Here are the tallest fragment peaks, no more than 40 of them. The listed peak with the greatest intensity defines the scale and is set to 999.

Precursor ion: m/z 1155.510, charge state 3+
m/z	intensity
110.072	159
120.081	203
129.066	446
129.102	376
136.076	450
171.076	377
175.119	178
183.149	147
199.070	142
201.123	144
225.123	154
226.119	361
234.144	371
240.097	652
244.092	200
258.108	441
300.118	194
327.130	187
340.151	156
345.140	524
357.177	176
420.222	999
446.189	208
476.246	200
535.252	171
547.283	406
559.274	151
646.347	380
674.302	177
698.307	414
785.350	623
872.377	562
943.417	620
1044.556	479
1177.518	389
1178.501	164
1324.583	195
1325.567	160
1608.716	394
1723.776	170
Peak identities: y2 +SK at 234.144; y3 +W at 420.222; y4 +D at 535.252; y5 +Y at 698.307; y6 +S at 785.350; y7 +S at 872.377; y8 +A at 943.417; y10 +AY at 1177.518; y11 +F at 1324.583; y14 +GNI at 1608.716; b2 +[Acetyl]-EQ at 300.118; y1-H2O at 129.102; int IS at 201.123; int QP at 226.119; int DQ at 244.092; int QLD at 357.177; imm(H) at 110.072; imm(F) at 120.081; imm(Y) at 136.076
Peptide call: [Acetyl]-EQLDQPISAC[Carbamidomethyl]C[Carbamidomethyl]FNHNGNIFAYASSYDWSK (90%)
Mods: acetylation on the N-terminus, carbamidomethylation on C10 and carbamidomethylation on C11
Formula: C152H214N40O50S2
Theoretical neutral mass: 3463.4874 Da
Explained intensity: 54%
Measured neutral mass: 3463.508 Da
Residues the ladder does not order: E1-Q2, L3-N15, G16-I18, A20-Y21, S28-K29

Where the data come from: Origin (species): Homo sapiens. How were the ions fragmented? By HCD.